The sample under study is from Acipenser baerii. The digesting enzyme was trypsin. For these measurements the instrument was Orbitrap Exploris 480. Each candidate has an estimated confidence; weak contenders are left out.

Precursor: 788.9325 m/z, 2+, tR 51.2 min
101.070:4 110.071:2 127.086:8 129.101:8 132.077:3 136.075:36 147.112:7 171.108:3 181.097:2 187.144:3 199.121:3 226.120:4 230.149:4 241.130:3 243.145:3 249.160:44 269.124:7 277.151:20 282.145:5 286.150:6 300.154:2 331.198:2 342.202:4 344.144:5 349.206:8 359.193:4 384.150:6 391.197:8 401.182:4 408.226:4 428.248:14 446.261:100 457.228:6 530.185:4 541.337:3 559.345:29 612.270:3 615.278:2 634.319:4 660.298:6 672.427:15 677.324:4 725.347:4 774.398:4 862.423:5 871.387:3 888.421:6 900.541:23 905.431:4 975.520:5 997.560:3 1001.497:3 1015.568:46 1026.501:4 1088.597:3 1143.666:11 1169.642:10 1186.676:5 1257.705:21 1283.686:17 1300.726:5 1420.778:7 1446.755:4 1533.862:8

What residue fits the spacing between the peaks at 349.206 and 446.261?
The gap is 97.055, which matches proline (P), residue mass 97.053.

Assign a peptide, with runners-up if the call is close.
1. IYNK(+43.01)DIDILPTTK, probability 0.90

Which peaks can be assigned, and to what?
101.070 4 none
110.071 2 none
127.086 8 none
129.101 8 y1-H2O+
132.077 3 none
136.075 36 immonium Y
147.112 7 y1+
171.108 3 none
181.097 2 none
187.144 3 none
199.121 3 none
226.120 4 none
230.149 4 y2-H2O+
241.130 3 none
243.145 3 none
249.160 44 a2+
269.124 7 none
277.151 20 b2+
282.145 5 internal PTT-H2O
286.150 6 internal NK(+43.01)
300.154 2 internal PTT
331.198 2 y3-H2O+
342.202 4 internal IDI
344.144 5 internal DID
349.206 8 y3+
359.193 4 none
384.150 6 none
391.197 8 b3+
401.182 4 none
408.226 4 none
428.248 14 y4-H2O+
446.261 100 y4+
457.228 6 internal DIDI
530.185 4 none
541.337 3 y5-H2O+
559.345 29 y5+
612.270 3 none
615.278 2 none
634.319 4 none
660.298 6 b5-NH3+
672.427 15 y6+
677.324 4 b5+
725.347 4 none
774.398 4 none
862.423 5 none
871.387 3 none
888.421 6 b7-NH3+
900.541 23 y8+
905.431 4 b7+
975.520 5 none
997.560 3 y9-H2O+
1001.497 3 b8-NH3+
1015.568 46 y9+
1026.501 4 none
1088.597 3 none
1143.666 11 none
1169.642 10 y10-NH3+
1186.676 5 y10+
1257.705 21 none
1283.686 17 y11-NH3+
1300.726 5 y11+
1420.778 7 none
1446.755 4 y12-NH3+
1533.862 8 none

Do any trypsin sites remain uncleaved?
The peptide contains none.

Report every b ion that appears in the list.
b2, b3, b5 and b7.

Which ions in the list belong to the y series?
y1, y3, y4, y5, y6, y8, y9, y10 and y11.